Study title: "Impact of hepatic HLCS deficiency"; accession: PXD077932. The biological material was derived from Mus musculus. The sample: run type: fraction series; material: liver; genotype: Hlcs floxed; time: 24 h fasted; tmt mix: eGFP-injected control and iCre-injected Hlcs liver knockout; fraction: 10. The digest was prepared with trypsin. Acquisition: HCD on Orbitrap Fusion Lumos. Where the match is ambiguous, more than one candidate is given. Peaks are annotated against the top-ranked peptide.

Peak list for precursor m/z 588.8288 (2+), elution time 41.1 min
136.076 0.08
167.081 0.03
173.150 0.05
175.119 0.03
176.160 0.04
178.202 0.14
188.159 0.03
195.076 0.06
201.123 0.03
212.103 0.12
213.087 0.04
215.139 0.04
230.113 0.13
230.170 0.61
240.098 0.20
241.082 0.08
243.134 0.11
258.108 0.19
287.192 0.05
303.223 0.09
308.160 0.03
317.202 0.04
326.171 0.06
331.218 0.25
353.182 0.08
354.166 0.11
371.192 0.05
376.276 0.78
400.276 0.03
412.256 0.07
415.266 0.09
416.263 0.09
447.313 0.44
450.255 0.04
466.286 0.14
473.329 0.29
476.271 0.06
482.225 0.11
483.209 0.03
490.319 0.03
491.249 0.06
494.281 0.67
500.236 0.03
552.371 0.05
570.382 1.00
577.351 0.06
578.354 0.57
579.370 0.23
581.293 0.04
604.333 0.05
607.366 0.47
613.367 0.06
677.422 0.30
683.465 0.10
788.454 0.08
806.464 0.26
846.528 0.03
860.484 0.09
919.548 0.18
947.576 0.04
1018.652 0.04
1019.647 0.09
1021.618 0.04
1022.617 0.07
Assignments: 376.28 (y1); 447.31 (y2); 578.35 (y3); 677.42 (y4); 806.46 (y5); 919.55 (y6); 258.11 (b2); 371.19 (b3); 500.24 (b4); 788.45 (y5-H2O); 240.10 (b2-H2O); 241.08 (b2-NH3); 353.18 (b3-H2O); 354.17 (b3-NH3); 482.23 (b4-H2O); 483.21 (b4-NH3); 581.29 (b5-H2O); 230.11 (a2); 230.17 (cleaved tag)
Possible identities:
1) QEIEVMAK[+229.1629] (99%)
Chemical formula: C48[13C]4H90N11[15N]O16S
Theoretical neutral mass: 1175.6423 Da
Precursor error: +0.6 ppm
Bond coverage: 6 of 7
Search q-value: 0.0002
Order taken from the database: Q1-E2